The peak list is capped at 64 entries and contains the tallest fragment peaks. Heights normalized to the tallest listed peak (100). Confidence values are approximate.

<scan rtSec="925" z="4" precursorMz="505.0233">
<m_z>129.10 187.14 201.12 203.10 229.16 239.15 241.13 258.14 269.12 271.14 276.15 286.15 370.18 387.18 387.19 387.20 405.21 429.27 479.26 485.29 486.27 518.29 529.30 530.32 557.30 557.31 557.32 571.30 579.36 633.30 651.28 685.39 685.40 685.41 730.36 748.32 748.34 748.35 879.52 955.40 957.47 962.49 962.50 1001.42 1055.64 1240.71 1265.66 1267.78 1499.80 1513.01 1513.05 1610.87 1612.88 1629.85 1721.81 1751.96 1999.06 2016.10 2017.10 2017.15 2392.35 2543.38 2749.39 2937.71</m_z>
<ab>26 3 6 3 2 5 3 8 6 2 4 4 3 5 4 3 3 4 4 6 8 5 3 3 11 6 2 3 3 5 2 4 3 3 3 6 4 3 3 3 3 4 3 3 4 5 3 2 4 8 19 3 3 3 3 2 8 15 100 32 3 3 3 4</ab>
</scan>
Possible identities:
#1 ERTVAKLEKTIDDLEEK: 0.99
Molecular formula: C86H149N23O32; Calculated monoisotopic mass: 2016.0739 Da; Precursor error: -4.9 ppm; Protein match: Tropomyosin alpha-4 chain (TPM4, P67936); Protein's organism: Homo sapiens; Precursor neutral mass: 2016.064 Da; Order not fixed by the main ion series: E1-R2, L7-K9, T10-I11, E16-K17
Assigned peaks:
* 129.10 = y_1-H2O
* 203.10 = y_3++
* 258.14 = y_2-H2O
* 269.12 = b_2-NH3
* 276.15 = y_2
* 286.15 = b_2
* 370.18 = b_3-NH3
* 387.19 = y_3-H2O
* 387.20 = b_3
* 405.21 = y_3
* 486.27 = b_4
* 518.29 = y_4
* 557.30 = b_5
* 633.30 = y_5
* 685.40 = b_6
* 748.34 = y_6
* 962.49 = y_8
* 1055.64 = b_9
* 1499.80 = b_13
* 1612.88 = b_14
* 2017.10 = prec

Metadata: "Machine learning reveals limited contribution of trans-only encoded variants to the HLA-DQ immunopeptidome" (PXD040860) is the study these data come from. The origin of the sample is Homo sapiens. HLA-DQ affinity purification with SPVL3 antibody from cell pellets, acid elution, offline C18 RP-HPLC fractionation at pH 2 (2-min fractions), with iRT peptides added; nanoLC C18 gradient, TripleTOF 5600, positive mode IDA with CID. Recorded for this sample: run type: fraction series; strain: IHW09060; material: HLA-homozygous B lymphoblastoid cells; medium: RPMI with 15% fetal bovine serum and sodium pyruvate; extract: HLA-DQ-bound peptides (SPVL3 antibody affinity eluate); fraction: RP-HPLC fraction 22. No digest: the peptides were measured without adding a protease. Recorded on TripleTOF 5600.